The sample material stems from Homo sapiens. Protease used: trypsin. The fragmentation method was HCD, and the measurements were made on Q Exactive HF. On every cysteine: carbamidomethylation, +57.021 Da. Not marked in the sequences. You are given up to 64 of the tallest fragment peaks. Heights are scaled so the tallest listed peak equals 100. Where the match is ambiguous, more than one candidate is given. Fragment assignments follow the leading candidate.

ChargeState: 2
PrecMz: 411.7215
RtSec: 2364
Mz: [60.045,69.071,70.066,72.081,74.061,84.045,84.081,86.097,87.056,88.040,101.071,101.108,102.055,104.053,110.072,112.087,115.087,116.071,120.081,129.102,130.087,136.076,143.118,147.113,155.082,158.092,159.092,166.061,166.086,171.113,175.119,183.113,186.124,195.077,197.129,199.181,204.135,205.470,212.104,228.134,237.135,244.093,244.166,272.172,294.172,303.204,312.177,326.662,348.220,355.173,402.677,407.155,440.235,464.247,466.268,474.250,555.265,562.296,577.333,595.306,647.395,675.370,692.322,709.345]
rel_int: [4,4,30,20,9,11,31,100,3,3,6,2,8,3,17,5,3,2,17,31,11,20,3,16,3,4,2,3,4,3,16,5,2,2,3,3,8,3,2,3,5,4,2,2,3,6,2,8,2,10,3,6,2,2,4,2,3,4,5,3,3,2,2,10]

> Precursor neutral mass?
821.428 Da, from (m/z − 1.00728) × 2.

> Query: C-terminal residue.
Lysine, written K.

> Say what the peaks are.
- y1, 147.11
- y2, 204.14
- y3, 303.20
- y4, 466.27
- y5, 595.31
- y6, 709.35
- y6++, 355.17
- b2, 228.13
- y1-H2O, 129.10
- y1-NH3, 130.09
- y2-H2O, 186.12
- y6-NH3, 692.32
- internal NE, 244.09
- internal NEY, 407.16
- immonium V, 72.08
- immonium E-H2O, 84.05
- immonium K-NH3, 84.08
- immonium L/I, 86.10
- immonium N, 87.06
- immonium K, 101.11
- immonium E, 102.06
- immonium Y, 136.08

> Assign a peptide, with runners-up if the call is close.
INEYVGK, 0.99

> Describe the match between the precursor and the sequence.
Against the calculated m/z of 411.7214, the error is +0.2 ppm.